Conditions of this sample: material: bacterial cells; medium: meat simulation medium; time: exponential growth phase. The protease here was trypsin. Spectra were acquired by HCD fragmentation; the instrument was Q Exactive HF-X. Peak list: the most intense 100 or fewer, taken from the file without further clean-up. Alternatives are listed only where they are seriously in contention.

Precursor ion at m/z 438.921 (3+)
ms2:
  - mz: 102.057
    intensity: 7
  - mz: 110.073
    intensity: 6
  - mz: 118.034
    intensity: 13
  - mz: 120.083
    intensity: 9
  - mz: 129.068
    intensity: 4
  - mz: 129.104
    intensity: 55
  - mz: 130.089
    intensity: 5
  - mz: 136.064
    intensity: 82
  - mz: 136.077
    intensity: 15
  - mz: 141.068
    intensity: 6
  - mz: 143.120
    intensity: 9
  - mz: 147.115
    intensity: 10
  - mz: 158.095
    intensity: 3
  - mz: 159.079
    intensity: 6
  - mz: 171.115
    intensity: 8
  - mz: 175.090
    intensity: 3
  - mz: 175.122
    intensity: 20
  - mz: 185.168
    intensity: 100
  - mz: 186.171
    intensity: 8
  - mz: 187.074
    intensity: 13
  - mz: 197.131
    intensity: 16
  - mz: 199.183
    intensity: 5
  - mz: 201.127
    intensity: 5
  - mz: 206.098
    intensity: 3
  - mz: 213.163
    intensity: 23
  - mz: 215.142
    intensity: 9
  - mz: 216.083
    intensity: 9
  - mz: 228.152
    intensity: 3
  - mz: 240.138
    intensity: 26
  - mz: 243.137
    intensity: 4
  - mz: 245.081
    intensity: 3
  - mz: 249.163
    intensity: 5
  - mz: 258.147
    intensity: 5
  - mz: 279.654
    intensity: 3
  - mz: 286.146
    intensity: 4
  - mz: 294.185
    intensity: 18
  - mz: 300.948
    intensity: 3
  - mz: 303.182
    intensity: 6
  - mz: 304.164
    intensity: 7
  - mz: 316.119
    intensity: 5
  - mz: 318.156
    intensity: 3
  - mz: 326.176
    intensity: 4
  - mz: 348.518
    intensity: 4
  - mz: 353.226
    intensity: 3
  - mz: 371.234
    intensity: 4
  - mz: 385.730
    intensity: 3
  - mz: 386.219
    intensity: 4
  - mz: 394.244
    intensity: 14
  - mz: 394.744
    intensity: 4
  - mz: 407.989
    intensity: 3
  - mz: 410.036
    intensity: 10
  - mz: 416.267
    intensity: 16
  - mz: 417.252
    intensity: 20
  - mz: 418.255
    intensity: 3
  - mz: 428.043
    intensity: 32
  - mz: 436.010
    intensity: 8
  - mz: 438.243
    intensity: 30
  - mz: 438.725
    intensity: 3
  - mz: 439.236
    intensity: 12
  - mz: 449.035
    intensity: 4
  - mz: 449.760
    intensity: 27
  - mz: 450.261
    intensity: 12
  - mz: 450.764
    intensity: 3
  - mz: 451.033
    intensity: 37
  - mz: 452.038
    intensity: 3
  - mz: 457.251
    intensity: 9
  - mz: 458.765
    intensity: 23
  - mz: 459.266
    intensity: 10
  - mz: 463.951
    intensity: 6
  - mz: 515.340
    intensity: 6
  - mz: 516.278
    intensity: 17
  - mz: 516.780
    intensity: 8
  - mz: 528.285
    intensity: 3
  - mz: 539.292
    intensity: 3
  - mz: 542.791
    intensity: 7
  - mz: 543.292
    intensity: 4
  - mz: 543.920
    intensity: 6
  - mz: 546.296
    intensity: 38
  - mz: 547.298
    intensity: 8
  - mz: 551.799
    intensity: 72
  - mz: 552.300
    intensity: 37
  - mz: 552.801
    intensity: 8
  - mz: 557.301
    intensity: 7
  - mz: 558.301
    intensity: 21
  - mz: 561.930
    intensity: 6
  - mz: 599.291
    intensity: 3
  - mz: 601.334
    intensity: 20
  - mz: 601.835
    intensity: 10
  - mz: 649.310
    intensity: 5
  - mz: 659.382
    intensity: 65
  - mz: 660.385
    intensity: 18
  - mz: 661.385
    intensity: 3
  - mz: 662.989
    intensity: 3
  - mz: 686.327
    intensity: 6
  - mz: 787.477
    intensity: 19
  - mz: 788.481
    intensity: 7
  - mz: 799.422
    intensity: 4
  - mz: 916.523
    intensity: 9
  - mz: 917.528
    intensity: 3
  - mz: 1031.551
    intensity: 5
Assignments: 102.057 [imm. E]; 143.120 [VA-CO internal]; 158.095 [y1-NH3]; 159.079 [AD-CO internal]; 171.115 [VA internal]; 175.122 [y1]; 185.168 [a2]; 186.171 [a2 isotope]; 187.074 [AD internal]; 213.163 [b2]; 215.142 [LE-CO internal]; 240.138 [EK-H2O internal]; 243.137 [LE internal]; 245.081 [DE internal]; 258.147 [EK internal]; 286.146 [VAD internal]; 304.164 [y2]; 316.119 [ADE internal]; 353.226 [EKL-H2O internal]; 371.234 [EKL internal]; 385.730 [y6-NH3++]; 394.244 [y6++]; 394.744 [y6++ isotope]; 417.252 [y3]; 418.255 [y3 isotope]; 449.760 [y7-H2O++]; 450.261 [y7-H2O++ isotope]; 450.764 [y7-H2O++ 2nd isotope]; 458.765 [y7++]; 459.266 [y7++ isotope]; 516.278 [y8++]; 516.780 [y8++ isotope]; 528.285 [y4-H2O]; 542.791 [y9-H2O++]; 543.292 [y9-H2O++ isotope]; 546.296 [y4]; 547.298 [y4 isotope]; 551.799 [y9++]; 552.300 [y9++ isotope]; 552.801 [y9++ 2nd isotope]; 601.334 [y10++]; 601.835 [y10++ isotope]; 659.382 [y5]; 660.385 [y5 isotope]; 661.385 [y5 2nd isotope]; 787.477 [y6]; 788.481 [y6 isotope]; 916.523 [y7]; 917.528 [y7 isotope]; 1031.551 [y8]
Best candidate: LVADEKLELER (99%)
PTMs: none | Chemical formula: C57H99N15O20 | Bonds covered: 10 of 10 | Stretches of unproven order: none